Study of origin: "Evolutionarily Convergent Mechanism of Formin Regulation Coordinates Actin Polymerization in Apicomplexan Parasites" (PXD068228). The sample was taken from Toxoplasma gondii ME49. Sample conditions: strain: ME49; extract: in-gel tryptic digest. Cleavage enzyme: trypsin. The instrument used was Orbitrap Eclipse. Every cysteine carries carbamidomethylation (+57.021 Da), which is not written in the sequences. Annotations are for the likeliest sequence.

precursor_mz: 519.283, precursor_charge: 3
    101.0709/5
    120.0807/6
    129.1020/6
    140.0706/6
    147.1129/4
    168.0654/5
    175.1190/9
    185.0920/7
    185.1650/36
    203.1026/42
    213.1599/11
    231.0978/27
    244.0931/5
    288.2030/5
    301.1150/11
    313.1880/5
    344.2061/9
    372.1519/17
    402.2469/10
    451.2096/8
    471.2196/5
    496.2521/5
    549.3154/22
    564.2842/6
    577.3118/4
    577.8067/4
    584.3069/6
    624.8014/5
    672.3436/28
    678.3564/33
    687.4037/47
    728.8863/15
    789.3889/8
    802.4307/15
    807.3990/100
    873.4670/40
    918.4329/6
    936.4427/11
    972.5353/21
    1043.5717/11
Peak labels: immonium Q 101.0709; y1-H2O 129.1020; y1 147.1129; int PS 185.0920; a2 185.1650; b2 213.1599; int DQ 244.0931; int GDQ 301.1150; int PSK 313.1880; y6^2+ 344.2061; int GDQA 372.1519; y11-H2O^2+ 577.3118; y11-NH3^2+ 577.8067; b6 584.3069; y13^2+ 672.3436; y6 687.4037; y14^2+ 728.8863; y7 802.4307; y8 873.4670; y9 972.5353; y10 1043.5717
Potential peptides: {"VLGDQAVADPSKVEK": "firm"}
PTMs: none
Monoisotopic mass: 1554.8253 Da
Share of listed intensity explained: 49%
Cleavages seen: 8 of 14
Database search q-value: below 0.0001
Protein: Pre-mRNA processing factor PRP3 (TGME49_219790, S8EQT4)
Organism: Toxoplasma gondii
Order not fixed by the main ion series: G3-Q5, P10-E14
Another precursor seems to contribute: TEEEFNIR [z=2] - y1 175.1190; b2 231.0978; y2 288.2030; y3 402.2469; y4 549.3154; y5 678.3564; y6 807.3990; y7 936.4427